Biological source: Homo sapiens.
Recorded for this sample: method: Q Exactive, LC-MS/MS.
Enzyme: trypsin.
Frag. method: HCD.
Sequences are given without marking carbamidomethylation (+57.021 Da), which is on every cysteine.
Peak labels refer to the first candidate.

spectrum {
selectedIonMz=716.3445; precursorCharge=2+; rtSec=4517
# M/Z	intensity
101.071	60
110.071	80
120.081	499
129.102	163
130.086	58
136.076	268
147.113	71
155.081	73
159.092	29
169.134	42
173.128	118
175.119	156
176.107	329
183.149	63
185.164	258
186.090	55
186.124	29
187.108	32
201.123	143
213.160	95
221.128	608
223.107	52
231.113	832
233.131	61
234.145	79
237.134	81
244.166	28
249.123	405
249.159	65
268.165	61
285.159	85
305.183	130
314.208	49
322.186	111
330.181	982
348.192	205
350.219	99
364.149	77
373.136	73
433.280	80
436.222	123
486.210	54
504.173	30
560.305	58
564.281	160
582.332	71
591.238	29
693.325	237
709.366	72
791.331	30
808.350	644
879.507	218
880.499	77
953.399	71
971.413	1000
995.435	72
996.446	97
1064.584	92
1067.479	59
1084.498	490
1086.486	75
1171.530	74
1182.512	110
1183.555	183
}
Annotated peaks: 147.113 = y1+, 234.145 = y2+, 305.183 = y3+, 436.222 = y4+, 564.281 = y5+, 693.325 = y6+, 808.350 = y7+, 971.413 = y8+, 486.210 = y8++, 1084.498 = y9+, 1183.555 = y10+, 249.123 = b2+, 348.192 = b3+, 129.102 = y1-H2O+, 130.086 = y1-NH3+, 791.331 = y7-NH3+, 953.399 = y8-H2O+, 1067.479 = y9-NH3+, 231.113 = b2-H2O+, 330.181 = b3-H2O+, 221.128 = a2+, 173.128 = int(TV-CO), 185.164 = int(VI-CO), 201.123 = int(TV), 213.160 = int(VI), 314.208 = int(TVI), 373.136 = int(N(deam)EQ), 504.173 = int(N(deam)EQM), 101.071 = imm Q, 120.081 = imm F, 136.076 = imm Y
Suggested sequence: FTVIYN(deam)EQMASK
Posterior probability: 99%
PTMs: deamidation on N6
Monoisotopic mass: 1430.6752 Da
Bond coverage: 10 of 11
Observed mass: 1430.674 Da